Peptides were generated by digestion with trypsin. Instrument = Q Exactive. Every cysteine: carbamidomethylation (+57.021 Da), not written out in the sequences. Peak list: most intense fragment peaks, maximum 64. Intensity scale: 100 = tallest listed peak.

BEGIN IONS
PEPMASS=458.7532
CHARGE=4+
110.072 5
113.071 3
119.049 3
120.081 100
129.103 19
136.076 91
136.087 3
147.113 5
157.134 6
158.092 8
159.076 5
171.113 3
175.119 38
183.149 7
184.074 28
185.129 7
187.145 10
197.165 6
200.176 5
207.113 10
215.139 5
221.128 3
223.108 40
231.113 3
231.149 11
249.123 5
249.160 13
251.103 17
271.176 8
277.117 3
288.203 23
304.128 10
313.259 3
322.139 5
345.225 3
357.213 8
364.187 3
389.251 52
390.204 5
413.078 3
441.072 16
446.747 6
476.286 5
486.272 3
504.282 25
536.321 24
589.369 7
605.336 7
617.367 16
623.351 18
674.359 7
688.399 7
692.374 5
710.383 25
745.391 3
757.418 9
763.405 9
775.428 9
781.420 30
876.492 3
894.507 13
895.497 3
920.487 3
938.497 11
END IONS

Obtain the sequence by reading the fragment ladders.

A precursor at m/z 458.7532 with charge 4+ means a neutral mass of 1830.984 Da.

y ladder from the C-terminus, baseline water + proton = 19.018:
y1 175.119: +156.101 = R
y2 288.203: +113.084 = L/I
y3 389.251: +101.048 = T
y4 536.321: +147.070 = F
y5 623.351: +87.030 = S
y6 710.383: +87.032 = S
y7 781.420: +71.037 = A
y8 894.507: +113.087 = L/I
MH+ exceeds the last y ion by 937.48, corresponding to a gap, left open

b ladder, starting at 1.007 for a proton, read from the N-terminus:
b ion 357.213: +356.206 = a gap, left open
b ion 504.282: +147.069 = F
b ion 617.367: +113.085 = L/I
b ion 688.399: +71.032 = A
b ion 775.428: +87.029 = S
b ion 938.497: +163.069 = Y

Combined: <gap 356.206>FLASYLASSFTLR. These steps give only the mass of each gap. I and L are not distinguished.

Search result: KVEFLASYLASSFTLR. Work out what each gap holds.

356.206: KVE, 356.206 by calculation
Calculated mass 1830.988 Da; observed 1830.984 Da.

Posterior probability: 0.99
Fragment assignments: [(175.119, "y1"), (288.203, "y2"), (389.251, "y3"), (536.321, "y4"), (623.351, "y5"), (710.383, "y6"), (781.420, "y7"), (894.507, "y8"), (357.213, "b3"), (504.282, "b4"), (617.367, "b5"), (688.399, "b6"), (775.428, "b7"), (938.497, "b8"), (158.092, "y1-NH3"), (271.176, "y2-NH3"), (692.374, "y6-H2O"), (763.405, "y7-H2O"), (876.492, "y8-H2O"), (486.272, "b4-H2O"), (757.418, "b7-H2O"), (920.487, "b8-H2O"), (200.176, "a2"), (476.286, "a4"), (589.369, "a5"), (157.134, "internal LA-CO"), (159.076, "internal AS"), (185.129, "internal LA"), (187.145, "internal TL-CO"), (215.139, "internal TL"), (221.128, "internal FT-CO"), (223.108, "internal SY-CO"), (231.113, "internal FT-H2O"), (249.123, "internal FT"), (251.103, "internal SY"), (277.117, "internal EF"), (304.128, "internal ASY-H2O"), (322.139, "internal ASY"), (364.187, "internal SYL"), (390.204, "internal EFL"), (120.081, "Imm-F"), (136.076, "Imm-Y")]